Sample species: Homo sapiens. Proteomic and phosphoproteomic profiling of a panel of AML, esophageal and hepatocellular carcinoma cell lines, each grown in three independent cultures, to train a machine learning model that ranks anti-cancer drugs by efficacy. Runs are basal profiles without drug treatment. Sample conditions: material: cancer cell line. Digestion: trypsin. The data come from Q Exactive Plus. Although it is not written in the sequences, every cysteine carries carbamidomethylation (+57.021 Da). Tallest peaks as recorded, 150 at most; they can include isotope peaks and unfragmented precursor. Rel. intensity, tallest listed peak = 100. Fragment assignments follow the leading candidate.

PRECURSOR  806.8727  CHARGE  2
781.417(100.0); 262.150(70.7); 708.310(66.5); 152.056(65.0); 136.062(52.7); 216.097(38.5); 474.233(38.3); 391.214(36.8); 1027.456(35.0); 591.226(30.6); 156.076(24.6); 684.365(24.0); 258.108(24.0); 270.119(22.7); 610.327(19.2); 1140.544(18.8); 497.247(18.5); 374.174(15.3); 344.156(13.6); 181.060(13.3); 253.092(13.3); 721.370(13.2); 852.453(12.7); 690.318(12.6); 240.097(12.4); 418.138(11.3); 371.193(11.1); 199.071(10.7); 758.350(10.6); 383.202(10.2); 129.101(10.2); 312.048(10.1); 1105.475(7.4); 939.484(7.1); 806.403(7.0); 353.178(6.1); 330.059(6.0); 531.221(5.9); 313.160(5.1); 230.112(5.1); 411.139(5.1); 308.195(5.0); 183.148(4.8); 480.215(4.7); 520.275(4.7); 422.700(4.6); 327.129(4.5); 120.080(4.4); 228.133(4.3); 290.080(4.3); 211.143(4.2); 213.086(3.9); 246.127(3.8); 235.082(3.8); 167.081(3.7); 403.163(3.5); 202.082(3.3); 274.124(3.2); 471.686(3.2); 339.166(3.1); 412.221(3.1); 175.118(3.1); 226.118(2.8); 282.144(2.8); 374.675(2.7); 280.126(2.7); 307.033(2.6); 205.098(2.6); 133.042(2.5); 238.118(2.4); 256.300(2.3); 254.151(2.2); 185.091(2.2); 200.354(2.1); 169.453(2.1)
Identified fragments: 216.097 is b(2), 1027.456 is y(8), 156.076 is y(1), 270.119 is y(2), 610.327 is y(5), 1140.544 is y(9), 497.247 is y(4), 344.156 is b(3), 253.092 is y(2)-NH3, 690.318 is y(11)-H2O^2+, 418.138 is internal CEQ, 371.193 is internal QEI, 199.071 is b(2)-NH3, 383.202 is y(3), 531.221 is internal QEIC, 480.215 is y(4)-NH3, 327.129 is b(3)-NH3, 403.163 is internal EIC, 133.042 is immonium C(cam)
Proposed peptides:
  SQQEICEQLNINH 0.99
Precursor mass error: -0.2 ppm; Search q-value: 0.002; Source protein: Ubiquitin conjugation factor E4 A (UBE4A, Q14139); Peptide ends: one end was not made by the enzyme; Residues the ladder does not order: S1-Q2, C6-Q8